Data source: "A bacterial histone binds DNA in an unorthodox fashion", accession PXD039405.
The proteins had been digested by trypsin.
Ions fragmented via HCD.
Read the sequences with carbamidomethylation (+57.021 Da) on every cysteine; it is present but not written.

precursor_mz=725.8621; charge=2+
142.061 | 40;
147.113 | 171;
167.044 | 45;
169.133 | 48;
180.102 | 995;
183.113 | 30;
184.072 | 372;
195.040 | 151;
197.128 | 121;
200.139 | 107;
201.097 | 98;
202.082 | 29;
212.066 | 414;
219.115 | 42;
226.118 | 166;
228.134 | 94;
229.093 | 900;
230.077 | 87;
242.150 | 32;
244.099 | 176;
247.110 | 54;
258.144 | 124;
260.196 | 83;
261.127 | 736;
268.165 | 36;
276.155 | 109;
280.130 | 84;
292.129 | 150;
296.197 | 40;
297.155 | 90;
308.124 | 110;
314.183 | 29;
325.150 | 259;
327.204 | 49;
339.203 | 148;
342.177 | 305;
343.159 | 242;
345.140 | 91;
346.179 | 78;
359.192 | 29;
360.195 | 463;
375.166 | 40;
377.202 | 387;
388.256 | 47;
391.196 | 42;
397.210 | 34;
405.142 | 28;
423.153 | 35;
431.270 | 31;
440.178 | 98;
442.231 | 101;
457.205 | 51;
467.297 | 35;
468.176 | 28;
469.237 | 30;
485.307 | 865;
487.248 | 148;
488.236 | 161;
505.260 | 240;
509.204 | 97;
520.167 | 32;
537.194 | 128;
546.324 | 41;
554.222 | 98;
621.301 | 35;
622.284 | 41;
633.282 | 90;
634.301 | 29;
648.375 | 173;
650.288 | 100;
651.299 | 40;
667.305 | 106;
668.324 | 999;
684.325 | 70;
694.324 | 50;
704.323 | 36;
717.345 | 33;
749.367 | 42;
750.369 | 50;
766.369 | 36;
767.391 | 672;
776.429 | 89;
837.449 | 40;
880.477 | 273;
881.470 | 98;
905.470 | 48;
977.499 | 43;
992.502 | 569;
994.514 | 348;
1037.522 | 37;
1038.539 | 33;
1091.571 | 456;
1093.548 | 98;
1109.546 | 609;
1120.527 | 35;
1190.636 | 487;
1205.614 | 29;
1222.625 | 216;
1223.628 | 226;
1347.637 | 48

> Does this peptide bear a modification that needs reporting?
No, there is none to report.

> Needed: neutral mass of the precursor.
Result 1449.710 Da; calc: (m/z − 1.00728) × 2.

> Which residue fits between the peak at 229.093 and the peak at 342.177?
Measured gap 113.084 versus residue mass 113.084: a match to leucine or isoleucine (L/I).

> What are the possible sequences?
NNLDNLVYQTEK
Confidence: 99%

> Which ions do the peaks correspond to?
y1 +K (147.11), y2 +E (276.16), y3 +T (377.20), y4 +Q (505.26), y5 +Y (668.32), y6 +V (767.39), y7 +L (880.48), y8 +N (994.51), y9 +D (1109.55), y10 +L (1222.63), b2 +NN (229.09), b3 +L (342.18), b4 +D (457.21), b6 +NL (684.33), y2-H2O (258.14), y3-H2O (359.19), y4-H2O (487.25), y4-NH3 (488.24), y5-NH3 (651.30), y6-NH3 (750.37), y8-NH3 (977.50), y10-NH3 (1205.61), b2-NH3 (212.07), b3-NH3 (325.15), b4-NH3 (440.18), b5-NH3 (554.22), b6-NH3 (667.31), b7-NH3 (766.37), a2 (201.10), a3 (314.18), precursor-NH3^2 (717.35), internal NL-CO (200.14), internal DN-CO (202.08), internal NL (228.13), internal DN (230.08), internal YQ (292.13), internal NLV (327.20), internal NLD (343.16), internal VYQ (391.20), internal DNLV (442.23), y10 13C (1223.63)
Probably co-isolated: LM[Oxidation]VVSEQYPQLK (2+, m/z 725.89): y2 (260.20), b2 (261.13), b3 (360.20), y3 (388.26), y4 (485.31), y5 (648.38), y6 (776.43), y7 (905.47), y8 (992.50), y9 (1091.57), y10 (1190.64)